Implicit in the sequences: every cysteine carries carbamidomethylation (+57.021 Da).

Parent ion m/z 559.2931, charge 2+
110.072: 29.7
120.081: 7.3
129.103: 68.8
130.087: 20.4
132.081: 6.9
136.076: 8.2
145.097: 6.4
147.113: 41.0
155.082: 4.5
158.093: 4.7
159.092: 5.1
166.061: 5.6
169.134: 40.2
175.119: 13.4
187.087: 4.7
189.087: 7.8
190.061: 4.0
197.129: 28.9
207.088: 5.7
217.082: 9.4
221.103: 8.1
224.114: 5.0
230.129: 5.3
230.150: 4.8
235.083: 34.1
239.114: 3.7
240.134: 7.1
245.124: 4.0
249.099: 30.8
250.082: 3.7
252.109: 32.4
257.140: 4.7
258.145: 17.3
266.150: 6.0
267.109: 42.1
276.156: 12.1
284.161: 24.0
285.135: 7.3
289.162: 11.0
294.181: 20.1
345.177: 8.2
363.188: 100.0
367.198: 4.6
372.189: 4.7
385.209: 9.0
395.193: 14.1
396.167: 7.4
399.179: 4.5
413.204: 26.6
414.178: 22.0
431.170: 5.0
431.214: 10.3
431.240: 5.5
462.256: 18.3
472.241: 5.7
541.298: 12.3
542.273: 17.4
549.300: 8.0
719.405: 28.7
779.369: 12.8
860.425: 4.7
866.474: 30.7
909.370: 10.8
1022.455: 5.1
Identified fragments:
- 235.083: b(2)-17
- 252.109: b(2)
- 866.474: y(8)
- 110.072: H immonium
- 719.405: y(7)
- 258.145: internal-GIS
- 175.119: y(1)
- 549.300: y(5)
- 120.081: F immonium
- 240.134: internal-GIS-18
- 266.150: y(5)-18^2+
- 472.241: b(9)^2+
- 224.114: a(2)
- 158.093: y(1)-17
- 399.179: b(3)
- 245.124: y(2)-17
Rank 1: NHFGISTVSR (confidence 0.90)
Monoisotopic mass: 1116.5676 Da
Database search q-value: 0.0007
Source protein: Mitochondria-eating protein (Spata18, Q0P557)
Residues: 514-523
Protein's organism: Mus musculus
Precursor neutral mass: 1116.572 Da

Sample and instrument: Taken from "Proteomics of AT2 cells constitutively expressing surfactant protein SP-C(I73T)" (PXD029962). The sample derives from Mus musculus. Sample conditions: strain: C57BL/6J; material: isolated lung alveolar type 2 cells; genotype: Sftpc I73T knock-in (I73T/CreERT). Digestion enzyme: trypsin. Instrument used: Q Exactive HF. Fragmentation used: HCD.